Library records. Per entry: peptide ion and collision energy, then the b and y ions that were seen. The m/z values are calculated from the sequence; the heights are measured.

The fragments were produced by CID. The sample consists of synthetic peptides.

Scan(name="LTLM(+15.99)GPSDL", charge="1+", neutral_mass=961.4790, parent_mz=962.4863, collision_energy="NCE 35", mzs=[328.223, 431.214, 475.258, 488.235, 532.280, 629.333, 635.271, 716.365, 748.355, 831.392, 849.402], intensities=[0.01, 0.09, 0.24, 0.36, 0.10, 0.01, 0.61, 0.06, 0.62, 1.00, 0.11], annotation=["b3", "y4", "b4", "y5", "b5", "b6", "y6", "b7", "y7", "b8", "y8"])

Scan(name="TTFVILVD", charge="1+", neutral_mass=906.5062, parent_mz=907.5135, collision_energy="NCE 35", mzs=[449.239, 459.281, 562.324, 675.408, 705.418, 774.476], intensities=[0.03, 0.02, 0.12, 0.45, 0.02, 1.00], annotation=["b4", "y4", "b5", "b6", "y6", "b7"])

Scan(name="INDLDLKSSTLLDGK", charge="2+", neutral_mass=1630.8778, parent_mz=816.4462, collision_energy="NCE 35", mzs=[319.161, 343.161, 367.208, 406.729, 410.724, 432.245, 456.245, 493.761, 531.314, 544.285, 545.329, 571.272, 588.827, 600.827, 645.369, 646.377, 657.369, 684.356, 702.883, 714.883, 733.409, 743.393, 759.904, 820.441, 899.483, 948.536, 986.515, 1061.620, 1087.563, 1176.647, 1200.647, 1289.731, 1313.731, 1404.758, 1428.758, 1485.780, 1518.801], intensities=[0.21, 0.05, 0.01, 0.02, 0.02, 0.24, 0.05, 0.02, 0.03, 0.02, 0.18, 0.11, 0.26, 0.05, 0.26, 0.28, 0.04, 0.12, 1.00, 0.06, 0.37, 0.12, 0.90, 0.15, 0.11, 0.09, 0.10, 0.08, 0.05, 0.12, 0.18, 0.02, 0.20, 0.02, 0.24, 0.05, 0.01], annotation=["y3", "b3", "y7^2", "b7^2", "y8^2", "y4", "b4", "b9^2", "y10^2", "b10^2", "y5", "b5", "y11^2", "b11^2", "y12^2", "y6", "b12^2", "b6", "y13^2", "b13^2", "y7", "b14^2", "y14^2", "y8", "b8", "y9", "b9", "y10", "b10", "y11", "b11", "y12", "b12", "y13", "b13", "b14", "y14"])

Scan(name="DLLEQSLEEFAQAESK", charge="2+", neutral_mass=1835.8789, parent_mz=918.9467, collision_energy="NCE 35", mzs=[342.202, 363.187, 434.225, 471.245, 562.283, 599.304, 633.320, 683.828, 686.336, 748.349, 780.389, 799.420, 804.891, 861.433, 909.431, 928.462, 1038.474, 1057.505, 1151.558, 1204.573, 1238.590, 1275.610, 1366.649, 1403.669, 1474.706, 1495.691, 1603.749, 1690.781], intensities=[0.08, 0.14, 0.45, 0.12, 0.41, 0.11, 0.64, 0.05, 0.14, 0.11, 0.66, 0.21, 0.25, 0.02, 0.34, 0.11, 1.00, 0.33, 0.36, 0.38, 0.61, 0.45, 0.30, 0.33, 0.27, 0.14, 0.29, 0.04], annotation=["b3", "y3", "y4", "b4", "y5", "b5", "y6", "y12^2", "b6", "y13^2", "y7", "b7", "y14^2", "y15^2", "y8", "b8", "y9", "b9", "y10", "b10", "y11", "b11", "y12", "b12", "b13", "y13", "b14", "b15"])

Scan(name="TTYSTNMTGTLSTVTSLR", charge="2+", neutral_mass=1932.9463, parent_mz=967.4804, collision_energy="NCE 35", mzs=[288.203, 366.166, 375.235, 453.198, 476.283, 489.285, 517.796, 554.246, 568.320, 575.351, 668.289, 676.399, 741.385, 763.431, 784.901, 799.329, 866.433, 876.515, 900.377, 916.957, 957.398, 977.563, 1034.584, 1058.446, 1135.632, 1171.530, 1258.562, 1266.672, 1359.610, 1380.715, 1458.678, 1481.763, 1559.726, 1568.795, 1646.758, 1759.842], intensities=[0.02, 0.02, 0.15, 0.03, 0.46, 0.01, 0.08, 0.02, 0.01, 0.19, 0.05, 0.37, 0.02, 1.00, 0.08, 0.18, 0.51, 0.33, 0.11, 0.05, 0.04, 0.19, 0.74, 0.09, 0.83, 0.12, 0.05, 0.25, 0.03, 0.20, 0.08, 0.13, 0.03, 0.14, 0.01, 0.03], annotation=["y2", "b3", "y3", "b4", "y4", "y9^2", "y10^2", "b5", "y11^2", "y5", "b6", "y6", "y14^2", "y7", "y15^2", "b7", "y16^2", "y8", "b8", "y17^2", "b9", "y9", "y10", "b10", "y11", "b11", "b12", "y12", "b13", "y13", "b14", "y14", "b15", "y15", "b16", "b17"])

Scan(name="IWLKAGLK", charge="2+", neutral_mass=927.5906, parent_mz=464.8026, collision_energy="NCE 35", mzs=[147.113, 300.171, 317.218, 388.255, 408.261, 413.255, 516.350, 612.387, 629.434, 669.408, 782.492, 815.514], intensities=[0.02, 0.34, 0.02, 0.08, 0.40, 0.04, 0.16, 0.04, 1.00, 0.01, 0.05, 0.11], annotation=["y1", "b2", "y3", "y4", "y7^2", "b3", "y5", "b5", "y6", "b6", "b7", "y7"])

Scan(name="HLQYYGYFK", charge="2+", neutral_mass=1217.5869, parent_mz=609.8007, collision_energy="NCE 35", mzs=[251.150, 294.181, 379.209, 457.245, 514.266, 541.271, 542.272, 677.329, 705.336, 762.357, 840.393, 925.420, 968.451, 1072.489, 1081.535], intensities=[0.39, 0.08, 0.03, 0.02, 0.08, 0.03, 0.05, 0.10, 0.04, 0.08, 0.31, 0.23, 1.00, 0.17, 0.35], annotation=["b2", "y2", "b3", "y3", "y4", "y8^2", "b4", "y5", "b5", "b6", "y6", "b7", "y7", "b8", "y8"])